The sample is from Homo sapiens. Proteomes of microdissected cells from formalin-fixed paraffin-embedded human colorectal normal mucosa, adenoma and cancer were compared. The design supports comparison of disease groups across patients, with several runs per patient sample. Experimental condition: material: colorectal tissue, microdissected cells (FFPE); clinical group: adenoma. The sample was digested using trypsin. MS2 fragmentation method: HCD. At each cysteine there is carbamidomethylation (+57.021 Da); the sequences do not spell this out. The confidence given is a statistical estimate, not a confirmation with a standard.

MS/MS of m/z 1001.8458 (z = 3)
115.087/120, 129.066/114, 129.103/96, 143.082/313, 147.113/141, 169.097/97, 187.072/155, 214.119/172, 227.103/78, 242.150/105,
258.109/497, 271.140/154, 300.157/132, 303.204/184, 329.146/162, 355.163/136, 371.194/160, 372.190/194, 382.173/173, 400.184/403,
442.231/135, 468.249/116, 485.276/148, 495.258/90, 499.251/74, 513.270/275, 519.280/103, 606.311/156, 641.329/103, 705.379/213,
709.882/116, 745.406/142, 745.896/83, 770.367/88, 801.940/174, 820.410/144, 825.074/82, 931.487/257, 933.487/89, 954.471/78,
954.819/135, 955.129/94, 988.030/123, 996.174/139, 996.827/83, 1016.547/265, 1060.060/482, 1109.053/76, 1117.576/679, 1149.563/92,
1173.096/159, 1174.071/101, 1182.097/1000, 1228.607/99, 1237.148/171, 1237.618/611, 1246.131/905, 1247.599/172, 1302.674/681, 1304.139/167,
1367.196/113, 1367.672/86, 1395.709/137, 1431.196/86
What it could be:
  AAAGELQEDSGLCVLARLSEIDVSSEGVK (90%)
Modified residues: only the fixed ones
Molecular formula: C125H211N35O48S
Theoretical neutral mass: 3002.4866 Da
Error: +9.6 ppm
Intensity explained: 85%
Cleavages seen: 22 of 28
Taxon: Homo sapiens
Stretches of unproven order: C13-V14, R17-L18, S19-E20, S25-E26, G27-V28
Fragment assignments:
115.087/120 "a2", 129.066/114 "int AG", 129.103/96 "y1-H2O", 143.082/313 "b2", 147.113/141 "y1", 169.097/97 "n/a", 187.072/155 "int GE", 214.119/172 "b3", 227.103/78 "n/a", 242.150/105 "int LQ",
258.109/497 "int QE", 271.140/154 "b4", 300.157/132 "int GEL", 303.204/184 "y3", 329.146/162 "int AAGE", 355.163/136 "n/a", 371.194/160 "int ELQ", 372.190/194 "a5", 382.173/173 "b5-H2O", 400.184/403 "b5",
442.231/135 "n/a", 468.249/116 "n/a", 485.276/148 "a6", 495.258/90 "b6-H2O", 499.251/74 "n/a", 513.270/275 "b6", 519.280/103 "y5", 606.311/156 "y6", 641.329/103 "b7", 705.379/213 "y7",
709.882/116 "y13^2", 745.406/142 "y14^2", 745.896/83 "n/a", 770.367/88 "b8", 801.940/174 "y15^2", 820.410/144 "y8", 825.074/82 "n/a", 931.487/257 "y17^2", 933.487/89 "y9", 954.471/78 "n/a",
954.819/135 "n/a", 955.129/94 "n/a", 988.030/123 "y18^2", 996.174/139 "p-NH3^3", 996.827/83 "n/a", 1016.547/265 "y19^2", 1060.060/482 "y20^2", 1109.053/76 "y21-NH3^2", 1117.576/679 "y21^2", 1149.563/92 "y11",
1173.096/159 "y22-H2O^2", 1174.071/101 "n/a", 1182.097/1000 "y22^2", 1228.607/99 "n/a", 1237.148/171 "n/a", 1237.618/611 "y23-NH3^2", 1246.131/905 "y23^2", 1247.599/172 "n/a", 1302.674/681 "y24^2", 1304.139/167 "n/a",
1367.196/113 "y25^2", 1367.672/86 "n/a", 1395.709/137 "y26^2", 1431.196/86 "y27^2"